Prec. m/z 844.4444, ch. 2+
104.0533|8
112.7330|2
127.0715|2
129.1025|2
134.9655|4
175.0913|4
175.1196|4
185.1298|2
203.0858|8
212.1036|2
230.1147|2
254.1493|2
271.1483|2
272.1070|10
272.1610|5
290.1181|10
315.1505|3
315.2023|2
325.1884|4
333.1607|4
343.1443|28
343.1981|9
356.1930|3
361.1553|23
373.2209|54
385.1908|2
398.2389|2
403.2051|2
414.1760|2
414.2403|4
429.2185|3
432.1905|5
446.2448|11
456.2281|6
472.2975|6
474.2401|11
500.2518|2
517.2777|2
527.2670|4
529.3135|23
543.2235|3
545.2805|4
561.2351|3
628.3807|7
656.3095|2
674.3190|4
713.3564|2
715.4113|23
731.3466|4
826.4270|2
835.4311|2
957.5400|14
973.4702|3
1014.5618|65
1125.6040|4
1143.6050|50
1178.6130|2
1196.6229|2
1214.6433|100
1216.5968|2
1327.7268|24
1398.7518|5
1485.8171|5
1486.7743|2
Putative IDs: {"MASAIAEGLESVGVPTR": "very strong, 99%"}
Error: +7.8 ppm | Backbone bonds with an ion: 13 of 16 | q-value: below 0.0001 | From protein: Rubredoxin-oxygen oxidoreductase (roO, Q726B7) | Position in protein: 269-285 | Species: Nitratidesulfovibrio vulgaris | Measured neutral mass: 1686.874 Da
Ion assignments:
- 104.05: M immonium
- 175.09: a2
- 175.12: y1
- 185.13: int AI
- 203.09: b2
- 212.10: int ASA-H2O
- 230.11: int ASA
- 254.15: int GVP
- 272.11: b3-H2O
- 272.16: int SAI
- 290.12: b3
- 333.16: a4
- 343.14: b4-H2O
- 343.20: int ASAI
- 356.19: y3-NH3
- 361.16: b4
- 373.22: y3
- 446.24: a5
- 456.23: b5-H2O
- 474.24: b5
- 527.27: b6-H2O
- 529.31: y5
- 545.28: b6
- 628.38: y6
- 656.31: b7-H2O
- 674.32: b7
- 715.41: y7
- 731.35: b8
- 835.43: p-H2O^2
- 957.54: y9
- 973.47: b10
- 1014.56: y10
- 1125.60: y11-H2O
- 1143.61: y11
- 1196.62: y12-H2O
- 1214.64: y12
- 1216.60: b13
- 1327.73: y13
- 1398.75: y14

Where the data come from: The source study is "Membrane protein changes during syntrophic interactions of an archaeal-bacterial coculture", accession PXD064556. Species listed for the study: Nitratidesulfovibrio vulgaris str. Hildenborough and Methanococcus maripaludis S2. The sample: material: whole cells; medium: CCMA medium, anaerobic, 37 °C; time: stationary phase. Cleaved with trypsin. Instrument: Orbitrap Exploris 480, HCD.